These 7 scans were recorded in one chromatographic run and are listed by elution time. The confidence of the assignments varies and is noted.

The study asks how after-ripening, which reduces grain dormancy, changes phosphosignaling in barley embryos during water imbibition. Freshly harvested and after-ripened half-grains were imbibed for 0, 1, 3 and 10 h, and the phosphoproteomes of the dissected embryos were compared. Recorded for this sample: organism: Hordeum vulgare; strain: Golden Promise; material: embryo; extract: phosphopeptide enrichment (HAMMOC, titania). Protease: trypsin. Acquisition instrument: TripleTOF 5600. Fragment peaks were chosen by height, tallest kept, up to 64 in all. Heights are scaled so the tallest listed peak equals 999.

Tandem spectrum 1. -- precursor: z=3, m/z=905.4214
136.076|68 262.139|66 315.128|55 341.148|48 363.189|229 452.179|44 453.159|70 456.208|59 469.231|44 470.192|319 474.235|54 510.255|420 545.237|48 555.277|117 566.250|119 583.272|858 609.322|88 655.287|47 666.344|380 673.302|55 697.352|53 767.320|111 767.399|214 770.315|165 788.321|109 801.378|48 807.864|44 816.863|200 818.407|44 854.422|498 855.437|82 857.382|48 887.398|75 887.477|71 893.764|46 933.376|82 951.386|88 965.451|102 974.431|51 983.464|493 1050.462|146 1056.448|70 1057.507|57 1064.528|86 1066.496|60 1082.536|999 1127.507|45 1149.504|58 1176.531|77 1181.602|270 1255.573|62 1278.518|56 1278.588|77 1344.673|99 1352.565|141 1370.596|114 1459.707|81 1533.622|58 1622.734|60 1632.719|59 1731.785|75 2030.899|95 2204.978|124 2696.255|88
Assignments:
m/z 262.14: y2 +DK
m/z 363.19: y3 +T
m/z 510.26: y4 +F
m/z 609.32: y5 +V
m/z 666.34: y6 +G
m/z 767.40: y7 +T
m/z 854.42: y8 +S
m/z 983.46: y9 +E
m/z 1082.54: y10 +V
m/z 1181.60: y11 +V
m/z 1344.67: y12 +Y
m/z 1459.71: y13 +D
m/z 1066.50: y20^2+
m/z 341.15: b3 +NPE
m/z 470.19: b4 +E
m/z 583.27: b5 +I
m/z 1056.45: b9
m/z 1127.51: b10 +A
m/z 1255.57: b12 +GA
m/z 1370.60: b13 +D
m/z 1533.62: b14 +Y
m/z 1632.72: b15 +V
m/z 1731.79: b16 +V
m/z 2204.98: b21
m/z 965.45: y9-H2O
m/z 1064.53: y10-H2O
m/z 1057.51: y20-H2O^2+
m/z 452.18: b4-H2O
m/z 453.16: b4-NH3
m/z 566.25: b5-NH3
m/z 1352.57: b13-H2O
m/z 2030.90: b19-H2O
m/z 555.28: a5
m/z 315.13: internal GEAG
m/z 469.23: internal PEEI
m/z 545.24: internal PW[+3.9949]GEA
m/z 136.08: immonium Y
Proposed peptide: NPEEIPW[+3.9949]GEAGADYVVESTGVFTDK, probability 0.85

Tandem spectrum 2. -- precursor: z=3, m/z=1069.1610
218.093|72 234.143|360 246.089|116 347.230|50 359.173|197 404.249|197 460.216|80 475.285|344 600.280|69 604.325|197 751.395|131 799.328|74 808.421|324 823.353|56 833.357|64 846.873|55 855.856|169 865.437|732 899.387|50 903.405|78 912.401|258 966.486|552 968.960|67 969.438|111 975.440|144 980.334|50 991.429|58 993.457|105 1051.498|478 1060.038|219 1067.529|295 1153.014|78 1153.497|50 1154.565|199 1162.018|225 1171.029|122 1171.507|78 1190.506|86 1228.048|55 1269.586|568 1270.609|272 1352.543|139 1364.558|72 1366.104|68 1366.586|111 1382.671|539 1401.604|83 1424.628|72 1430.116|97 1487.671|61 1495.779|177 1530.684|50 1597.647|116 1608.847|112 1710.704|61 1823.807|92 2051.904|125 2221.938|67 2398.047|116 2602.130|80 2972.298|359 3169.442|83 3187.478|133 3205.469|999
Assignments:
m/z 234.14: y2 +SK
m/z 347.23: y3 +I
m/z 404.25: y4 +G
m/z 475.29: y5 +A
m/z 604.33: y6 +E
m/z 751.40: y7 +F
m/z 808.42: y8 +G
m/z 865.44: y9 +G
m/z 966.49: y10 +T
m/z 1067.53: y11 +T
m/z 1154.57: y12 +S
m/z 1269.59: y13 +D
m/z 1382.67: y14 +I
m/z 1495.78: y15 +I
m/z 1608.85: y16 +L
m/z 246.09: b2 +NM
m/z 359.17: b3 +I
m/z 460.22: b4 +T
m/z 1710.70: b14
m/z 1823.81: b15 +I
m/z 2051.90: b17 +ID
m/z 2398.05: b21
m/z 2602.13: b23 +GF
m/z 2972.30: b27
m/z 600.28: b6-H2O
m/z 2221.94: b19-H2O
m/z 218.09: a2
m/z 3205.47: prec
Proposed peptide: NMITGTSQADC[+305.0682]AVLIIDSTTGGFEAGISK, probability 0.80

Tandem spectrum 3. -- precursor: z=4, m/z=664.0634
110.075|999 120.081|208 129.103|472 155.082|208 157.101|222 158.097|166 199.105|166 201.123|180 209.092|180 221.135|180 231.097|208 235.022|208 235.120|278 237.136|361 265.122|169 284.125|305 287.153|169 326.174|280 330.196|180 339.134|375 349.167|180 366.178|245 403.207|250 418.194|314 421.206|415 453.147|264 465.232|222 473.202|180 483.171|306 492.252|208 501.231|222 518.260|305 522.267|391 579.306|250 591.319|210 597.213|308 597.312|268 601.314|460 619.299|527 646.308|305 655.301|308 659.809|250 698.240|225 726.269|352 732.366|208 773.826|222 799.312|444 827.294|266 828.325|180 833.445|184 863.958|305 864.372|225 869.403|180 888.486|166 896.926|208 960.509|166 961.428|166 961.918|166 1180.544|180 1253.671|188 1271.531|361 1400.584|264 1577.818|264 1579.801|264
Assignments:
m/z 827.29: y5
m/z 1400.58: y10
m/z 961.43: y15^2+
m/z 421.21: b3 +KYE
m/z 518.26: b4 +P
m/z 619.30: b5 +T
m/z 888.49: b8 +IGV
m/z 1253.67: b11 +EVH
m/z 129.10: y1-H2O
m/z 501.23: b4-NH3
m/z 659.81: prec-NH3^4+
m/z 120.08: immonium F
Proposed peptide: KYEPTIGVEVHPLDFTTNC[+305.0682]GK, probability 0.35

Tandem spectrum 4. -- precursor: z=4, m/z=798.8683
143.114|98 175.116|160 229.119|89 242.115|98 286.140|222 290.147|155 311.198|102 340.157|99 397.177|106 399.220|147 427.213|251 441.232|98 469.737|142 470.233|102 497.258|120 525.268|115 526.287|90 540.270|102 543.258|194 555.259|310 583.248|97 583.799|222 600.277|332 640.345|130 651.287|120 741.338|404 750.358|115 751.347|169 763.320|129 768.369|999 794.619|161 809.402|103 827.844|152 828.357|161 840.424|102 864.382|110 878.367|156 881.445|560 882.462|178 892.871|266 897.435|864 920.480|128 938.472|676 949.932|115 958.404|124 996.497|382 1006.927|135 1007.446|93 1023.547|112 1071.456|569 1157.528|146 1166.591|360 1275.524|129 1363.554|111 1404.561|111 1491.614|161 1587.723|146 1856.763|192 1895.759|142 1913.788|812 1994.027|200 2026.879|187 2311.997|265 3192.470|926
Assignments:
m/z 175.12: y1 +R
m/z 290.15: y2 +D
m/z 555.26: y4 +QH
m/z 741.34: y5 +W
m/z 840.42: y6 +V
m/z 897.44: y7 +G
m/z 996.50: y8 +V
m/z 1404.56: y9 +C[+305.0682]
m/z 1491.61: y10 +S
m/z 827.84: y11^2+ +Y
m/z 878.37: y12^2+ +T
m/z 1856.76: y13 +T
m/z 1913.79: y14 +G
m/z 2026.88: y15 +L
m/z 1071.46: y16^2+ +D
m/z 2312.00: y18 +GI
m/z 543.26: b6
m/z 600.28: b7 +G
m/z 768.37: b9 +PA
m/z 881.45: b10 +I
m/z 441.23: b10^2+
m/z 938.47: b11 +G
m/z 469.74: b11^2+
m/z 526.29: b12^2+ +I
m/z 1166.59: b13 +D
m/z 583.80: b13^2+
m/z 640.35: b14^2+ +L
m/z 1895.76: y14-H2O
m/z 340.16: b4-NH3
m/z 397.18: b5-NH3
m/z 583.25: b7-NH3
m/z 750.36: b9-H2O
m/z 751.35: b9-NH3
m/z 794.62: prec-NH3^4+
m/z 3192.47: prec
m/z 229.12: internal ID
m/z 286.14: internal GID
Proposed peptide: GGNKGEGPAIGIDLGTTYSC[+305.0682]VGVWQHDR, probability 0.90

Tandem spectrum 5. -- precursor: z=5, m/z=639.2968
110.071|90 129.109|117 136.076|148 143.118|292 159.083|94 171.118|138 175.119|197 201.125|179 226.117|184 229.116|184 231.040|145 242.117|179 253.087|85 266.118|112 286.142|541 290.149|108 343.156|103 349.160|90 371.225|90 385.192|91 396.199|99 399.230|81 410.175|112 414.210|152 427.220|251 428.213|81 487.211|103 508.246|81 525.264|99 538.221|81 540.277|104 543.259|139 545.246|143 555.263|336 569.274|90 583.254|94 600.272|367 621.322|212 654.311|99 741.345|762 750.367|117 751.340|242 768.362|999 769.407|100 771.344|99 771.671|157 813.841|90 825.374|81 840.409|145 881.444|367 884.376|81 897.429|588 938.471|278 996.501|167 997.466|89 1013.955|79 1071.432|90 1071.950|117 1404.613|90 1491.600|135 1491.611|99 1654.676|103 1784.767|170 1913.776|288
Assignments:
m/z 175.12: y1 +R
m/z 290.15: y2 +D
m/z 555.26: y4 +QH
m/z 741.35: y5 +W
m/z 840.41: y6 +V
m/z 897.43: y7 +G
m/z 996.50: y8 +V
m/z 1491.61: y10 +SC[+305.0682]
m/z 1654.68: y11 +Y
m/z 1913.78: y14 +GTT
m/z 1013.96: y15^2+ +L
m/z 771.34: y18^3+ +GID
m/z 414.21: b5
m/z 543.26: b6 +E
m/z 600.27: b7 +G
m/z 349.16: b8^2+ +P
m/z 768.36: b9 +A
m/z 881.44: b10 +I
m/z 938.47: b11 +G
m/z 410.18: y3-NH3
m/z 396.20: b5-H2O
m/z 583.25: b7-NH3
m/z 750.37: b9-H2O
m/z 751.34: b9-NH3
m/z 226.12: internal GPA
m/z 286.14: internal GID
m/z 110.07: immonium H
m/z 136.08: immonium Y
Proposed peptide: GGNKGEGPAIGIDLGTTYSC[+305.0682]VGVWQHDR, probability 0.90

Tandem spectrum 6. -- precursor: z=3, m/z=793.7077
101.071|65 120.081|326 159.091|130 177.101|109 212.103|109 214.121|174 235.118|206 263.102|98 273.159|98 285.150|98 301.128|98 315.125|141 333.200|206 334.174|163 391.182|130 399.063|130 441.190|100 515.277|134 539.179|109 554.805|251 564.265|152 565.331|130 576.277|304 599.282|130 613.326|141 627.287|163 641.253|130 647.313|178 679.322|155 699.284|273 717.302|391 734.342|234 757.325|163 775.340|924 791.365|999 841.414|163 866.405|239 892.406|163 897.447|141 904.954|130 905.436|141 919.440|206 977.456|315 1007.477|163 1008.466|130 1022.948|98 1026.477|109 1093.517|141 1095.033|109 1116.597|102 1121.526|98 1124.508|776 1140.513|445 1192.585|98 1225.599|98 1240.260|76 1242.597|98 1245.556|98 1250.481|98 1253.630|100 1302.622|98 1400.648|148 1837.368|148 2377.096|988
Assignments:
m/z 576.28: y5
m/z 647.31: y6 +A
m/z 734.34: y7 +S
m/z 791.37: y8 +G
m/z 977.46: y9 +W
m/z 1124.51: y10 +F
m/z 1026.48: b10
m/z 1140.51: b11 +N
m/z 627.29: b12^2+ +I
m/z 1400.65: b13 +F
m/z 1022.95: b20^2+
m/z 1008.47: b10-H2O
m/z 892.41: b17-H2O^2+
m/z 2377.10: prec
m/z 212.10: internal GGP
m/z 101.07: immonium Q
m/z 120.08: immonium F
m/z 159.09: immonium W
Proposed peptide: LQHSGGPYGENIFWGSAGADWK picked at isotope +2, probability 0.90

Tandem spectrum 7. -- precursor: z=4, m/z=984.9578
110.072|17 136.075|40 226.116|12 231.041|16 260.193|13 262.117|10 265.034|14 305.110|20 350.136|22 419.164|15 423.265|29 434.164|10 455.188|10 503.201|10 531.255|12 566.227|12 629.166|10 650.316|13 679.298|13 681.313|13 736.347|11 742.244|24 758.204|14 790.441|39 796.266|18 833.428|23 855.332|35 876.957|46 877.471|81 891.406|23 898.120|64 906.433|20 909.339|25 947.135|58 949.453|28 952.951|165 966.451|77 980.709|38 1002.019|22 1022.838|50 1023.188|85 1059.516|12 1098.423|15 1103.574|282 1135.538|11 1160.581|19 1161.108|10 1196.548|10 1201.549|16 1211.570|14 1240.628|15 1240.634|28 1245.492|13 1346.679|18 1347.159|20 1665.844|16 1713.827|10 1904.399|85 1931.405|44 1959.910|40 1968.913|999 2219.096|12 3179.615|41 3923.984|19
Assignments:
m/z 260.19: y2 +LK
m/z 423.27: y3 +Y
m/z 790.44: y7
m/z 877.47: y8 +S
m/z 1103.57: y10 +PE
m/z 1240.63: y11 +H
m/z 1665.84: y16
m/z 833.43: y16^2+
m/z 876.96: y17^2+ +S
m/z 1002.02: y19^2+ +HI
m/z 1059.52: y20^2+ +D
m/z 2219.10: y21 +T
m/z 1160.58: y22^2+ +T
m/z 1346.68: y26^2+
m/z 898.12: y26^3+
m/z 947.14: y27^3+ +F
m/z 1022.84: y29^3+ +LN
m/z 3179.62: y30 +L
m/z 1196.55: y31^3+ +C[+305.0682]
m/z 350.14: b3 +DAY
m/z 758.20: b4 +C[+305.0682]
m/z 1098.42: b7 +LLN
m/z 1245.49: b8 +F
m/z 980.71: prec-NH3^4+
m/z 1968.91: prec^2+
m/z 226.12: internal PAG
m/z 434.16: internal NFGD
m/z 455.19: internal TTDH
m/z 531.26: internal PAAQY
m/z 110.07: immonium H
m/z 136.08: immonium Y
Proposed peptide: DAYC[+305.0682]LLNFGDSITTDHISPAGSIHPESPAAQYLK, probability 0.80